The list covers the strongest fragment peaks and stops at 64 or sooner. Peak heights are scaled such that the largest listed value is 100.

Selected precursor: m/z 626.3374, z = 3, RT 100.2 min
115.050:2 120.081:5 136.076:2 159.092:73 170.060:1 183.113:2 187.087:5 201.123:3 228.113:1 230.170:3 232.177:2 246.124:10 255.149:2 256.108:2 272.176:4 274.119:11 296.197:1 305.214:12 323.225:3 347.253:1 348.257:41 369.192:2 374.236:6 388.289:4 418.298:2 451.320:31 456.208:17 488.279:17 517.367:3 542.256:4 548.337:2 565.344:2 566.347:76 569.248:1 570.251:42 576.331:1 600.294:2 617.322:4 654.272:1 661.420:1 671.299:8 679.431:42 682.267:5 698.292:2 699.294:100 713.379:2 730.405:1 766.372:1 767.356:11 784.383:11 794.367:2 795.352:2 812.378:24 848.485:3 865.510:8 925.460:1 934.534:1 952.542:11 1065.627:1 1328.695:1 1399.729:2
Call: [+304.2071]-C[+47.9847]NEIISWLDK[+304.2071]
How sure: probable, 90%
Other contenders: none close
Mods: a TMTpro tag on the N-terminus, trioxidation on C1 and a TMTpro tag on K10 | Molecular formula: C70[13C]14H135N15[15N]4O26S | Share of listed intensity explained: 78% | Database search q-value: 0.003 | Neutral mass: 1875.990 Da
Peak labels: immonium W = 159.092, int(IS-H2O) = 183.113, int(IS) = 201.123, int(SW-CO) = 246.124, int(SW-H2O) = 256.108, int(SW) = 274.119, whole tag = 305.214, y1 = 451.320, b1 = 456.208, a2 = 542.256, y2-H2O = 548.337, y2 = 566.347, b2 = 570.251, y3-H2O = 661.420, a3 = 671.299, y3 = 679.431, b3-NH3 = 682.267, b3 = 699.294, a4 = 784.383, b4-H2O = 794.367, b4-NH3 = 795.352, b4 = 812.378, y4-NH3 = 848.485, y4 = 865.510, b5 = 925.460, y5-H2O = 934.534, y5 = 952.542, y6 = 1065.627

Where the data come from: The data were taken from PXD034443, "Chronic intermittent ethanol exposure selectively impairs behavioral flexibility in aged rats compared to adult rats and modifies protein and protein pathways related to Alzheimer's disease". The sample derives from Rattus norvegicus. Sample details: material: hippocampus; time: aged (70 weeks old at start); tmt mix: ethanol gavage and water gavage rats; fraction: 2. Digestion was done with trypsin. Instrument | Q Exactive HF.